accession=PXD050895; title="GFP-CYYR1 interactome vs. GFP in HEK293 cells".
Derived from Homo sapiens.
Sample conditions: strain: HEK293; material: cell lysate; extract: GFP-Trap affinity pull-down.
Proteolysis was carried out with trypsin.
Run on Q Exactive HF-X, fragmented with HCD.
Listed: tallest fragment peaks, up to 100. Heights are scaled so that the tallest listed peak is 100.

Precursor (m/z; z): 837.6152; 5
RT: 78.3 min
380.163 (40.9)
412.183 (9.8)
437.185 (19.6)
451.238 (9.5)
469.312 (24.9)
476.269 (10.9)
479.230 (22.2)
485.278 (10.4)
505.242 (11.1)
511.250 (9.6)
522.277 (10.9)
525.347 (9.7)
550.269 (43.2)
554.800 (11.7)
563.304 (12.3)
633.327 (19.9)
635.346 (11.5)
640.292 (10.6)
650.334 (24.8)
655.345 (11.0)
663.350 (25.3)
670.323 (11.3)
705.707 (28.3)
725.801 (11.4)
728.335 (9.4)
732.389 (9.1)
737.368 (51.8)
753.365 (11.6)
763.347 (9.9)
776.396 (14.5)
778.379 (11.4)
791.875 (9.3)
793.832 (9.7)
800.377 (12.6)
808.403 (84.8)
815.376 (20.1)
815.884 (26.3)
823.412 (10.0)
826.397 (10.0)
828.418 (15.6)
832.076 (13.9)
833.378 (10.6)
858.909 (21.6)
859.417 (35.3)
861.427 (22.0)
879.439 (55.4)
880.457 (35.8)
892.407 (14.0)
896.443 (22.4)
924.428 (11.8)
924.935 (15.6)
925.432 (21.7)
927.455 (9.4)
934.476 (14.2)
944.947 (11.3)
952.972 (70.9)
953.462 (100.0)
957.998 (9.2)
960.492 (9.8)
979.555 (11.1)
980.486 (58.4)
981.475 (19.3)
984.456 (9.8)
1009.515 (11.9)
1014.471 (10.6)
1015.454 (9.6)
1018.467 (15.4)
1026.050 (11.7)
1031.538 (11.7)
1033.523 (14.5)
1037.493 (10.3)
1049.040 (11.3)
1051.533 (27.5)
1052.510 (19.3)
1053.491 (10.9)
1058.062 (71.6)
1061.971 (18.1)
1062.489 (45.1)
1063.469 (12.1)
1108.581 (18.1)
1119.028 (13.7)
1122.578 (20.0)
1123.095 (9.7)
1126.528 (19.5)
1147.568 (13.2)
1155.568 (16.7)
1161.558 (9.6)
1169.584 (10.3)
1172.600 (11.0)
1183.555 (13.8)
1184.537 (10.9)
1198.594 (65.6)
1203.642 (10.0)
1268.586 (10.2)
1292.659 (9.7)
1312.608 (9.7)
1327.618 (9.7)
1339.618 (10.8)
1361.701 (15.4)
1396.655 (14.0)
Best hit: VNPSQTHNNLYAWGQETGAPILTDDVSLQVFM[+15.9949]DHLKK at M+1 - 0.65
Precursor neutral mass: 4183.040 Da (M+1 peak)
Peak annotations: 525.35 y4; 934.48 y7; 1033.52 y8; 1361.70 y11; 896.44 y15(2+); 952.97 y16(2+); 1009.52 y17(2+); 1058.06 y18(2+); 705.71 y18(3+); 1172.60 y21(2+); 1268.59 b11; 1339.62 b12; 670.32 b12(2+); 763.35 b13(2+); 791.88 b14(2+); 1026.05 y18-CH4SO(2+); 1049.04 y18-H2O(2+); 1292.66 y23-NH3(2+)